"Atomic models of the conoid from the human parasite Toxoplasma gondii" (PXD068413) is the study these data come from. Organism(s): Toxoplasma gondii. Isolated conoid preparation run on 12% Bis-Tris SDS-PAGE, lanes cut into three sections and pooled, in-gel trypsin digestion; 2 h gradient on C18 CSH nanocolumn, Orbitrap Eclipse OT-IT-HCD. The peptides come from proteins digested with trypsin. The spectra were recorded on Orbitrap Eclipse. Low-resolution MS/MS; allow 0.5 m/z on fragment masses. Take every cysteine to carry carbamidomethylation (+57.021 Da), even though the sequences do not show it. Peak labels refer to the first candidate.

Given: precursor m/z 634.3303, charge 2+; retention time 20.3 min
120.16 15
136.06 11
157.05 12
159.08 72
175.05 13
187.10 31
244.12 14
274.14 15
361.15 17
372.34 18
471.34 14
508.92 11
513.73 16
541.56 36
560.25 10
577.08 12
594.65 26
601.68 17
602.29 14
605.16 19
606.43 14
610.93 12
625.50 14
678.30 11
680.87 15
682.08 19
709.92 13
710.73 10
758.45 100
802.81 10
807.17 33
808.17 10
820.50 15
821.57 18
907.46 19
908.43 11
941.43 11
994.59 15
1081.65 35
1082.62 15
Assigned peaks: 244.12 is y2 +PK; 372.34 is y3 +K; 471.34 is y4 +V; 820.50 is y7 +FSD; 907.46 is y8 +S; 994.59 is y9 +S; 1081.65 is y10 +S; 541.56 is y10^2; 187.10 is b2 +SV; 274.14 is b3 +S; 361.15 is b4 +S; 159.08 is a2; 625.50 is precursor-18^2; 120.16 is imm. F; 908.43 is y8 13C; 1082.62 is y10 13C
Possible peptides:
1) SVSSSFSDVKPK | very high
Mods: none; Share of listed intensity explained: 45%; Bond coverage: 7 of 11; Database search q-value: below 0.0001; Neutral mass: 1266.646 Da; Order not fixed by the main ion series: S1-V2, F6-D8, P11-K12